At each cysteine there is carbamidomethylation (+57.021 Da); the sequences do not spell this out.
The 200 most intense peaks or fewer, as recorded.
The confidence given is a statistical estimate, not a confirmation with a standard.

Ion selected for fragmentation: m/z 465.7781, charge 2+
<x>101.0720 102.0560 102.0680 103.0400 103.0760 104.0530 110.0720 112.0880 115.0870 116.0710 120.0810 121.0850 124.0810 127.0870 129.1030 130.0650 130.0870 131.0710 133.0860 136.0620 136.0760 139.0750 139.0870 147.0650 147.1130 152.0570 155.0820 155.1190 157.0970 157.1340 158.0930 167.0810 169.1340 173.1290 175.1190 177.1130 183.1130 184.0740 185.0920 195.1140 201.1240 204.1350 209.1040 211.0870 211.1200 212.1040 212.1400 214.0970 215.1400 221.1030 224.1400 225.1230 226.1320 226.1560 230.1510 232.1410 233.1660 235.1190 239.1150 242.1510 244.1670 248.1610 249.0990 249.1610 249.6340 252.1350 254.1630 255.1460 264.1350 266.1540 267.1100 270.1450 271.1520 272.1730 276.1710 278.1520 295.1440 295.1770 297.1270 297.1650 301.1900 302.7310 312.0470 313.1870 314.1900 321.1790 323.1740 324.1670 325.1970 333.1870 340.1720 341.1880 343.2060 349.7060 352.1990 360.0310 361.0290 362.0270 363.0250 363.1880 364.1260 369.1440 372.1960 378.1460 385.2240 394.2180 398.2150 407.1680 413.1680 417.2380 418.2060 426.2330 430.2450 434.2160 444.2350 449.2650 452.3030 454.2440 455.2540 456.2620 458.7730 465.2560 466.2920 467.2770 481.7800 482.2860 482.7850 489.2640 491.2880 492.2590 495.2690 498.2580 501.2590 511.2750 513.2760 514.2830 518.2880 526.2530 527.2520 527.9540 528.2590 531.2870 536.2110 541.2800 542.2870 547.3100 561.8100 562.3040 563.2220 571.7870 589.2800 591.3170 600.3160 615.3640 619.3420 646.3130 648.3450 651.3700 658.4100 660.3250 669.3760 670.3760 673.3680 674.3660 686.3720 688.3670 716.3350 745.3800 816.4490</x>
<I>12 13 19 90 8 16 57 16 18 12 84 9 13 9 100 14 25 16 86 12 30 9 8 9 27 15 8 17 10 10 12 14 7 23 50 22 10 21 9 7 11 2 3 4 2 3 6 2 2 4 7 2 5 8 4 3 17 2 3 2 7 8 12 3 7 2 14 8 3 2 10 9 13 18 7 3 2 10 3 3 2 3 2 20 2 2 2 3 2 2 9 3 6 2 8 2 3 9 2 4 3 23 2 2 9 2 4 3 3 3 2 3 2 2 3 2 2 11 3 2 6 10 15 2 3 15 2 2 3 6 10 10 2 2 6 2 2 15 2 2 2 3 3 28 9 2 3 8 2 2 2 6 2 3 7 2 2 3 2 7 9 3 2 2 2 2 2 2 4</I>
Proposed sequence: KFGPTRPK [0.90]
Chemical formula: C43H71N13O10 | Calculated monoisotopic mass: 929.5447 Da | Error: -3.3 ppm | Bonds covered: 6 of 7 | Protein's organism: Neurospora crassa | Residues whose order the peaks leave open: K1-F2
Labelled peaks:
129.1030,y1-H2O
120.0810,imm. F
147.1130,y1
130.0870,y1-NH3
112.0880,imm. R-NH3
669.3760,b6-H2O
121.0850,imm. F isotope
226.1560,y2-H2O
244.1670,y2
276.1710,b2
513.2760,b5-H2O
531.2870,b5
670.3760,b6-H2O isotope
242.1510,y4-H2O++
266.1540,b5++
514.2830,b5-H2O isotope
333.1870,b3
430.2450,b4

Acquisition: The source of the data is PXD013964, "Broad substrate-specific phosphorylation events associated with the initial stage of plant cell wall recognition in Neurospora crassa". The origin of the sample is Neurospora crassa. Sample conditions: strain: FGSC 2489; genotype: wild type; medium: Vogel's salts, pre-grown on 2% sucrose; treatment: cellobiose; dose: 0.5%; time: 2 minute; extract: IMAC phosphopeptide enrichment. Digest: trypsin. Acquired on Q Exactive.